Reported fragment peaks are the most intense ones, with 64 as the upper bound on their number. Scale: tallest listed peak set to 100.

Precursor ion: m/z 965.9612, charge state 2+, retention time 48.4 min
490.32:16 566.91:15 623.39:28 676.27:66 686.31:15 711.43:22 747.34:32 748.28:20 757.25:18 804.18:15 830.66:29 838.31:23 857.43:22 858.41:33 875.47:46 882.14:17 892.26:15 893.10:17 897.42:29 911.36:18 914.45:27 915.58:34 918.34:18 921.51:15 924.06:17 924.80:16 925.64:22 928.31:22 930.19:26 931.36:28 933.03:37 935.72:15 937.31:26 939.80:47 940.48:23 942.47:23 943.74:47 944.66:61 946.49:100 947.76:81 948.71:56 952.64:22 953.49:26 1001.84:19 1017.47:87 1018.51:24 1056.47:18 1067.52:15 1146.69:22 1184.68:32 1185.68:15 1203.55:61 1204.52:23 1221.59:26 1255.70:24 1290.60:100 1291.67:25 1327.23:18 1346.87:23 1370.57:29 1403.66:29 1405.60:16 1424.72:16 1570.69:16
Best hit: SLAQQLSGEAAQADAEADR (very high)
Modifications: none
Elemental formula: C77H127N25O33
Share of listed intensity explained: 50%
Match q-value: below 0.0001
Precursor neutral mass: 1929.908 Da
Order not shown by the fragments: S1-A3, G8-E9, A17-R19
Peak identities:
ion	m/z
y4	490.32
y6	676.27
y7	747.34
y8	875.47
y9	946.49
y10	1017.47
y12	1203.55
y13	1290.60
y14	1403.66
y16(2+)	830.66
b9	914.45
b11	1056.47
b12	1184.68
b13	1255.70
b14	1370.57
b16	1570.69
y8-H2O	857.43
y8-NH3	858.41
b6-H2O	623.39
b7-NH3	711.43
b9-NH3	897.42
b15-NH3	1424.72
y7 iso1	748.28
y10 iso1	1018.51
b12 iso1	1185.68
y12 iso1	1204.52
y13 iso1	1291.67

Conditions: Sample species: Canis lupus familiaris. Conditions of this sample: treatment: GST-galectin 8 pull-down; extract: apical biotinylation and two-step affinity purification. Digest: trypsin. Acquisition: CID on LTQ Orbitrap Elite. Fragment m/z values are accurate only to about 0.5.